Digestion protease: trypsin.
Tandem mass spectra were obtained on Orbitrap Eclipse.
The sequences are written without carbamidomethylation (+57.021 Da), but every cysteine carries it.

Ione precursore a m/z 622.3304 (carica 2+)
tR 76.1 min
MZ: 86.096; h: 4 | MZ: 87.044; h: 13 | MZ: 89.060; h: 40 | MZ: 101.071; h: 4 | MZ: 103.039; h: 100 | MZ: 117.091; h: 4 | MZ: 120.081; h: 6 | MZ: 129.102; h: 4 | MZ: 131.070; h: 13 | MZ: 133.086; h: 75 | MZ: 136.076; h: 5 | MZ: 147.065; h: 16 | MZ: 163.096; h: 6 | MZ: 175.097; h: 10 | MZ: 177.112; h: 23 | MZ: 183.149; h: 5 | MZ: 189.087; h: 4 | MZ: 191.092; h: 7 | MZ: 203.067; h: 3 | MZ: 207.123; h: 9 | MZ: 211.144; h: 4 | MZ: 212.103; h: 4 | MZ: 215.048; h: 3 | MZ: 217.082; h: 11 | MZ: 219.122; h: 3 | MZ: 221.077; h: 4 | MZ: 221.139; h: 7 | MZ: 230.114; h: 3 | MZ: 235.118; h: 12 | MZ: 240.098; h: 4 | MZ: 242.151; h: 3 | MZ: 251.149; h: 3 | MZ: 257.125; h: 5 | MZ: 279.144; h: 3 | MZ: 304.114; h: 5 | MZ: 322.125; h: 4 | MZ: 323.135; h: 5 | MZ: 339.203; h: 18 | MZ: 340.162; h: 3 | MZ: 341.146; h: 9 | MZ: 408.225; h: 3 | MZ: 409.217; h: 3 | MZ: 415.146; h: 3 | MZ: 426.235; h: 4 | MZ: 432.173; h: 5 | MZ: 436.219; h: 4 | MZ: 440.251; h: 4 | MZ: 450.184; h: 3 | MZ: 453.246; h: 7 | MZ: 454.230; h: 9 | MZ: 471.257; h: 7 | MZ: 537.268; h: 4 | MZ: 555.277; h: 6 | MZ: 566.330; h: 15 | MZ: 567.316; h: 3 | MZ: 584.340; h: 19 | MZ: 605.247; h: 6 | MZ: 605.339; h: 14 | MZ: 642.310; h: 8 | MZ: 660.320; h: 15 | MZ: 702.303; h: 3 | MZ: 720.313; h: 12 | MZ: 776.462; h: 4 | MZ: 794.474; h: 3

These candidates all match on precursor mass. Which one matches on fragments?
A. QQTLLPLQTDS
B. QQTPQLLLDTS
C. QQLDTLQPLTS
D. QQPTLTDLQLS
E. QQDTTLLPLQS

Option A: QQTLLPLQTDS. For the b and y ions, the match counts are 8 for A, 2 for B, 1 for C, 1 for D and 1 for E.

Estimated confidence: firm
Labelled peaks: y2 +DS (221.077); y3 +T (322.125); y4 +Q (450.184); y6 +PL (660.320); b2 +QQ (257.125); b4 +TL (471.257); b5 +L (584.340); b7 +PL (794.474); y2-H2O (203.067); y3-H2O (304.114); y4-H2O (432.173); y6-H2O (642.310); b2-NH3 (240.098); b3-H2O (340.162); b3-NH3 (341.146); b4-H2O (453.246); b4-NH3 (454.230); b5-H2O (566.330); b5-NH3 (567.316); b7-H2O (776.462); a1 (101.071); int. PLQ (339.203); int. PLQT (440.251); int. PLQTD (555.277); imm. L/I (86.096)